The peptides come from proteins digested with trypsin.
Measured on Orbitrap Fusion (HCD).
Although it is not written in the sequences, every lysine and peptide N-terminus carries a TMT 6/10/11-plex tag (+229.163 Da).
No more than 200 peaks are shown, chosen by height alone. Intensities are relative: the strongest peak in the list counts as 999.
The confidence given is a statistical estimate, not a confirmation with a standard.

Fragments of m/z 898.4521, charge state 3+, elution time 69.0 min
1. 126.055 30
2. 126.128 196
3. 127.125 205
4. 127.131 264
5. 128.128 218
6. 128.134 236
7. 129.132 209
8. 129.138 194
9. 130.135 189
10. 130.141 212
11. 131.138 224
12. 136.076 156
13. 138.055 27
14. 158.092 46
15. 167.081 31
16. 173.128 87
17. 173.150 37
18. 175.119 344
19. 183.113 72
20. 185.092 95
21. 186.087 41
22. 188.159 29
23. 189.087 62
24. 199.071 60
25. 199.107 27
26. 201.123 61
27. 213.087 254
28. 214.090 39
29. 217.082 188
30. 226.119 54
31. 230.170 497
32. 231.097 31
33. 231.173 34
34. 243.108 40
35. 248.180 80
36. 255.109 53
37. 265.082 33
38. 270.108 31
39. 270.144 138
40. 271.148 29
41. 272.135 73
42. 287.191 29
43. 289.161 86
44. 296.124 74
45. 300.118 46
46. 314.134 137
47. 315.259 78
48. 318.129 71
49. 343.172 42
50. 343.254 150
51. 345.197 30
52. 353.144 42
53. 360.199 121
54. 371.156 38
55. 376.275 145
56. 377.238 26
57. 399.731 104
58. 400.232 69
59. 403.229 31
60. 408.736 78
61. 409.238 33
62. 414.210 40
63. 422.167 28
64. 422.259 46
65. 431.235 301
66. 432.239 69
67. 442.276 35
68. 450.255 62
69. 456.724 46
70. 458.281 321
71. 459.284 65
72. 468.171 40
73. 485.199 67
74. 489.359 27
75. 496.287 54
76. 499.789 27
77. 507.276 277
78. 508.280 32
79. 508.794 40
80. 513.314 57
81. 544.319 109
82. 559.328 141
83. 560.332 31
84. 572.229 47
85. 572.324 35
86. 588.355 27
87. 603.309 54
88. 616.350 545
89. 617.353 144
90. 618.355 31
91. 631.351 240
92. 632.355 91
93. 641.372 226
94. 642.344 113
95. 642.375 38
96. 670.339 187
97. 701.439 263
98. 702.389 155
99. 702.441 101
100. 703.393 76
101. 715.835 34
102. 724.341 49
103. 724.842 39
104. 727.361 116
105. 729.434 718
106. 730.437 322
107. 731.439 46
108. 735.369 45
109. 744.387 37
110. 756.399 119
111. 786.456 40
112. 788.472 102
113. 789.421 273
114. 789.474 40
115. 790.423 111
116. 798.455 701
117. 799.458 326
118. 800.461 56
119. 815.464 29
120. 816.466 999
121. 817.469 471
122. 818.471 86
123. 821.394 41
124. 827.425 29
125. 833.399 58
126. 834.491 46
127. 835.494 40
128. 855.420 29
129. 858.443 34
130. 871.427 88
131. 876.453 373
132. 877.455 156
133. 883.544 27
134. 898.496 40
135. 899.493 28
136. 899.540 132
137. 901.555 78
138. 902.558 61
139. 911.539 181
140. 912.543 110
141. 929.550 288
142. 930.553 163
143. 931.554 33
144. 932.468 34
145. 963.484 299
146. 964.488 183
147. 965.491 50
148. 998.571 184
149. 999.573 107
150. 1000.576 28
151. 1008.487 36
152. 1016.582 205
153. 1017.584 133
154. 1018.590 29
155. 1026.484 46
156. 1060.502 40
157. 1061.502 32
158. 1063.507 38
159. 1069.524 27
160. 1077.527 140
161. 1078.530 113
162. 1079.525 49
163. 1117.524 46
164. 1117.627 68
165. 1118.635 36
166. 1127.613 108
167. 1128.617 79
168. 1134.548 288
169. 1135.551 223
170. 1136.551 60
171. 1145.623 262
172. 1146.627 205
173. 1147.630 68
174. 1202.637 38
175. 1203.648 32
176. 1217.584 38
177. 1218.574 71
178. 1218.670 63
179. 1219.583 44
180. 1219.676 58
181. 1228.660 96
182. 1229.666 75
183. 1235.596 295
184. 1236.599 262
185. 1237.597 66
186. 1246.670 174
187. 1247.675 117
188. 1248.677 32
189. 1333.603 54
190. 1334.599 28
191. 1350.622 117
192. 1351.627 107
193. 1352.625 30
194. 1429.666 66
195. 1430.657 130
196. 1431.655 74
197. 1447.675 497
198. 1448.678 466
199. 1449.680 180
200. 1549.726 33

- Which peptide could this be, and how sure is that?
  LDTGLSISETPDTGNSSSASIAANR
Match confidence: 99%

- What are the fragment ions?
  126.128 -> reporter | 127.125 -> reporter | 127.131 -> reporter | 128.128 -> reporter | 128.134 -> reporter | 129.132 -> reporter | 129.138 -> reporter | 130.135 -> reporter | 130.141 -> reporter | 131.138 -> reporter | 158.092 -> y1-NH3 | 173.128 -> int(LS-CO) | 175.119 -> y1 | 183.113 -> int(LS-H2O) | 185.092 -> int(PD-CO) | 186.087 -> int(AN) | 189.087 -> int(DT-CO) | 199.071 -> int(DT-H2O) | 199.107 -> int(TP) | 201.123 -> int(LS) | 213.087 -> int(PD) | 214.090 -> int(PD) iso1 | 217.082 -> int(DT) | 230.170 -> tag ion | 231.097 -> int(ET) | 231.173 -> tag ion iso1 | 272.135 -> y2-NH3 | 289.161 -> y2 | 296.124 -> int(TPD-H2O) | 300.118 -> int(SET-H2O) | 314.134 -> int(TPD) | 315.259 -> a1 | 318.129 -> int(SET) | 343.172 -> y3-NH3 | 343.254 -> b1 | 360.199 -> y3 | 371.156 -> int(PDTG) | 414.210 -> y4-NH3 | 431.235 -> y4 | 432.239 -> y4 iso1 | 458.281 -> b2 | 459.284 -> b2 iso1 | 485.199 -> int(PDTGN) | 544.319 -> y5 | 559.328 -> b3 | 560.332 -> b3 iso1 | 572.229 -> int(PDTGNS) | 588.355 -> a4 | 616.350 -> b4 | 617.353 -> b4 iso1 | 618.355 -> b4 iso2 | 631.351 -> y6 | 632.355 -> y6 iso1 | 701.439 -> a5 | 702.389 -> y7 | 702.441 -> a5 iso1 | 703.393 -> y7 iso1 | 724.341 -> y15²⁺ | 724.842 -> y15²⁺ iso1 | 729.434 -> b5 | 730.437 -> b5 iso1 | 731.439 -> b5 iso2 | 788.472 -> a6 | 789.421 -> y8 | 789.474 -> a6 iso1 | 790.423 -> y8 iso1 | 798.455 -> b6-H2O | 799.458 -> b6-H2O iso1 | 800.461 -> b6-H2O iso2 | 816.466 -> b6 | 817.469 -> b6 iso1 | 818.471 -> b6 iso2 | 858.443 -> y9-H2O | 876.453 -> y9 | 877.455 -> y9 iso1 | 901.555 -> a7 | 902.558 -> a7 iso1 | 911.539 -> b7-H2O | 912.543 -> b7-H2O iso1 | 929.550 -> b7 | 930.553 -> b7 iso1 | 931.554 -> b7 iso2 | 963.484 -> y10 | 964.488 -> y10 iso1 | 965.491 -> y10 iso2 | 998.571 -> b8-H2O | 999.573 -> b8-H2O iso1 | 1000.576 -> b8-H2O iso2 | 1016.582 -> b8 | 1017.584 -> b8 iso1 | 1018.590 -> b8 iso2 | 1060.502 -> y11-NH3 | 1061.502 -> y11-NH3 iso1 | 1077.527 -> y11 | 1078.530 -> y11 iso1 | 1079.525 -> y11 iso2 | 1117.524 -> y12-NH3 | 1117.627 -> a9 | 1118.635 -> a9 iso1 | 1127.613 -> b9-H2O | 1128.617 -> b9-H2O iso1 | 1134.548 -> y12 | 1135.551 -> y12 iso1 | 1136.551 -> y12 iso2 | 1145.623 -> b9 | 1146.627 -> b9 iso1 | 1147.630 -> b9 iso2 | 1217.584 -> y13-H2O | 1218.574 -> y13-NH3 | 1218.670 -> a10 | 1219.583 -> y13-NH3 iso1 | 1219.676 -> a10 iso1 | 1228.660 -> b10-H2O | 1229.666 -> b10-H2O iso1 | 1235.596 -> y13 | 1236.599 -> y13 iso1 | 1237.597 -> y13 iso2 | 1246.670 -> b10 | 1247.675 -> b10 iso1 | 1248.677 -> b10 iso2 | 1333.603 -> y14-NH3 | 1334.599 -> y14-NH3 iso1 | 1350.622 -> y14 | 1351.627 -> y14 iso1 | 1352.625 -> y14 iso2 | 1429.666 -> y15-H2O | 1430.657 -> y15-NH3 | 1431.655 -> y15-NH3 iso1 | 1447.675 -> y15 | 1448.678 -> y15 iso1 | 1449.680 -> y15 iso2

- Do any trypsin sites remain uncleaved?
  No missed sites.

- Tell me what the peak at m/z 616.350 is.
  mz=616.350; ion=b4; description=the first 4 residues (LDTG), charge 1+

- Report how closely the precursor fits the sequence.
  Theoretical m/z 898.4524; mass error -0.4 ppm.